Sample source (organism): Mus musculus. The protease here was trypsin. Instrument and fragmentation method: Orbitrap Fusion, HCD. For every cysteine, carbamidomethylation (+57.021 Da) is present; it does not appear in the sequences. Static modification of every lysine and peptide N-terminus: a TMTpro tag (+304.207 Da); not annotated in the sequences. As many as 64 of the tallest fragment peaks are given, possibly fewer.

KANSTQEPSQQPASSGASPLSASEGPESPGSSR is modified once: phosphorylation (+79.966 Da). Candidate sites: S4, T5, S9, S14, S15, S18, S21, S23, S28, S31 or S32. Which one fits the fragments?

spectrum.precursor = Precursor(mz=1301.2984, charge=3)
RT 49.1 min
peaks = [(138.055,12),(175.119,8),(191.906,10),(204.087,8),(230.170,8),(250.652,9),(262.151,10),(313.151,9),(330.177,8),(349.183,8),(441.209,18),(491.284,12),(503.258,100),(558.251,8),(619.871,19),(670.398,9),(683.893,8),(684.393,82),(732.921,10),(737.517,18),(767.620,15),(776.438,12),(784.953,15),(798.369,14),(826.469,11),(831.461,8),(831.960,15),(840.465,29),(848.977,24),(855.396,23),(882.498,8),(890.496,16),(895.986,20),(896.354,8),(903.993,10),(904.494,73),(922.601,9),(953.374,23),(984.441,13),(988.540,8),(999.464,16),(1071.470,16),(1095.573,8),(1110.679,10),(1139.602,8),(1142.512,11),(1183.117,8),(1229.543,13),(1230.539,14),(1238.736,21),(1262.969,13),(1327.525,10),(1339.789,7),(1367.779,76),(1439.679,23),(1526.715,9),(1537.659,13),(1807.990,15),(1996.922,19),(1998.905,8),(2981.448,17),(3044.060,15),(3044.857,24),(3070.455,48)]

The location is S28: KANSTQEPSQQPASSGASPLSASEGPES[+79.9663]PGSSR. Modification at S28 explains y3 at 349.183 and y5 at 503.258; modification at S31 does not. A modification at S28 accounts for y2 at 262.151, y3 at 349.183 and y5 at 503.258, whereas one at S32 does not. When tested against y8 at 896.354 and y9 at 953.374, the placement at S28 holds and the placement at S23 does not.

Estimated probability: 99%
Peak annotations: 175.12 (y1 +R), 262.15 (y2 +S), 349.18 (y3 +S), 503.26 (y5 +PG), 896.35 (y8 +PES[+79.9663]), 953.37 (y9 +G), 1327.53 (y13), 1537.66 (y15 +PL), 737.52 (b1 +K), 922.60 (b3 +AN), 1110.68 (b5 +ST), 1238.74 (b6 +Q), 619.87 (b6++), 1367.78 (b7 +E), 684.39 (b7++), 732.92 (b8++ +P), 776.44 (b9++ +S), 840.47 (b10++ +Q), 1807.99 (b11 +Q), 904.49 (b11++), 988.54 (b13++ +PA), 1139.60 (b17++), 1183.12 (b18++ +S), 798.37 (y8-H3PO4), 855.40 (y9-H3PO4), 984.44 (y10-H3PO4), 1071.47 (y11-H3PO4), 1142.51 (y12-H3PO4), 1229.54 (y13-H3PO4), 1439.68 (y15-H3PO4), 1526.72 (y16-H3PO4), 1996.92 (y22-H3PO4), 831.46 (b10-H2O++), 895.99 (b11-NH3++), 1095.57 (b16-NH3++), 1339.79 (a7), 313.15 (int PSQ), 441.21 (int PSQQ), 831.96 (b10-H2O++ iso1), 1230.54 (y13-H3PO4 iso1)